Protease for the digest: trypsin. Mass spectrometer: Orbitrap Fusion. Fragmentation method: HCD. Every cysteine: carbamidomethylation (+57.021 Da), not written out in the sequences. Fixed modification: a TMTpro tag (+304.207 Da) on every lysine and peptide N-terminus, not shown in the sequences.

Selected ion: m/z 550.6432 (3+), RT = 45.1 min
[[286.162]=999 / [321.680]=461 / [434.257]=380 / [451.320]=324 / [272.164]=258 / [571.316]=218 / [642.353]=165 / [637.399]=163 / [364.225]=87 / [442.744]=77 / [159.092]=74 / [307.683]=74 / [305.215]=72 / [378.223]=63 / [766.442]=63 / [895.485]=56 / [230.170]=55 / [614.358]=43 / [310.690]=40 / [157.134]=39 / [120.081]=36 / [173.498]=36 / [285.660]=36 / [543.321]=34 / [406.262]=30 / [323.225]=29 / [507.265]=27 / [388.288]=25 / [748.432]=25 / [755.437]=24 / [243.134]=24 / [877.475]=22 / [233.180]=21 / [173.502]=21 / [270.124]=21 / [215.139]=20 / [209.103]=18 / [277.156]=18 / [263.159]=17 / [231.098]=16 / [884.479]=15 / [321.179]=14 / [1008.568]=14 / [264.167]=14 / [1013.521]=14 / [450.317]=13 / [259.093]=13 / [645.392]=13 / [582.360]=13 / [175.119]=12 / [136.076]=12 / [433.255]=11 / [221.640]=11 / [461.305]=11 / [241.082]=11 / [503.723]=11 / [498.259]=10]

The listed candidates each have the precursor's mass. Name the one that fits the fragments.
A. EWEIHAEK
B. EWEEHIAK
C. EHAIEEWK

Select C (EHAIEEWK).

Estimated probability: 99%
Peak assignments: 286.162 -> b2(2+), 321.680 -> b3(2+), 434.257 -> b1, 451.320 -> y1, 571.316 -> b2, 642.353 -> b3, 637.399 -> y2, 442.744 -> b5(2+), 159.092 -> immonium W, 305.215 -> intact tag, 378.223 -> b4(2+), 766.442 -> y3, 895.485 -> y4, 614.358 -> a3, 310.690 -> y2-NH3(2+), 543.321 -> a2, 406.262 -> a1, 507.265 -> b6(2+), 748.432 -> y3-H2O, 755.437 -> b4, 243.134 -> internal IE, 877.475 -> y4-H2O, 215.139 -> internal IE-CO, 209.103 -> internal HA, 277.156 -> b2-H2O(2+), 231.098 -> internal EE-CO, 884.479 -> b5, 1008.568 -> y5, 1013.521 -> b6, 259.093 -> internal EE, 241.082 -> internal EE-H2O, 498.259 -> b6-H2O(2+)